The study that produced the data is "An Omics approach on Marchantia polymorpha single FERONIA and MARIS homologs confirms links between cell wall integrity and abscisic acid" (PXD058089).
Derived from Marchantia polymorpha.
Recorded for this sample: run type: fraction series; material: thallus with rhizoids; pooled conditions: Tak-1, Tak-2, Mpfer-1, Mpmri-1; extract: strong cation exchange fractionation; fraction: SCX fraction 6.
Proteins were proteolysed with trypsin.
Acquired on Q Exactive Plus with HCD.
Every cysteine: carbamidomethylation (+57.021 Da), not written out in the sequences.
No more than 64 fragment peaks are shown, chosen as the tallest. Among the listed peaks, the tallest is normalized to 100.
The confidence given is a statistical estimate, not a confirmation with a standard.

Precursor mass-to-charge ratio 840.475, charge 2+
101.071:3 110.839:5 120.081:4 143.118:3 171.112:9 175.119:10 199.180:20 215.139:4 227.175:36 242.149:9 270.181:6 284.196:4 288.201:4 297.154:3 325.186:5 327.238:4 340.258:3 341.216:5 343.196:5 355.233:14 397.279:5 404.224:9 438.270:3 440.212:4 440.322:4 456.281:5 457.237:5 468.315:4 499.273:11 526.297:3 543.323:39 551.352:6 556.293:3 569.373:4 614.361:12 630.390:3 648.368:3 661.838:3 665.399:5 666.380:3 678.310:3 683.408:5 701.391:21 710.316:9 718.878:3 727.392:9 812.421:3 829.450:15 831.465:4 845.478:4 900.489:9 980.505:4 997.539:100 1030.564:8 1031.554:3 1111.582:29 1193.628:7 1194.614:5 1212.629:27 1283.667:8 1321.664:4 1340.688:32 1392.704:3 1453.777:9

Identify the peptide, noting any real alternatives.
LLIGATNPAQSAPGTIR, probability 99%

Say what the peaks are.
mz,ion
101.071,imm Q
143.118,int(IG-CO)
171.112,int(IG)
175.119,y(1)
199.180,a(2)
215.139,int(TI)
227.175,b(2)
242.149,int(IGA)
284.196,int(LIG)
288.201,y(2)
297.154,int(PAQ)
340.258,b(3)
343.196,int(IGAT)
355.233,int(LIGA)
397.279,b(4)
440.322,a(5)
468.315,b(5)
499.273,y(10)^2
526.297,y(5)-NH3
543.323,y(5)
551.352,b(6)-H2O
556.293,y(11)^2
614.361,y(6)
661.838,y(14)-H2O^2
665.399,b(7)-H2O
666.380,b(7)-NH3
683.408,b(7)
701.391,y(7)
718.878,y(15)-NH3^2
727.392,y(15)^2
812.421,y(8)-NH3
829.450,y(8)
831.465,prec-H2O^2
900.489,y(9)
980.505,y(10)-NH3
997.539,y(10)
1111.582,y(11)
1194.614,y(12)-H2O
1212.629,y(12)
1283.667,y(13)
1340.688,y(14)
1453.777,y(15)

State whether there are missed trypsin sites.
None were missed.

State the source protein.
nucleoside-diphosphate kinase (AXG93_2079s1230, A0A176VS26), residues 87 to 103 (other genes whose proteins hold it: 1).

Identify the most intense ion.
The ion at m/z 997.539 is y(10), corresponding to the last 10 residues (PAQSAPGTIR), charge 1+.

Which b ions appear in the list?
b2, b3, b4, b5 and b7.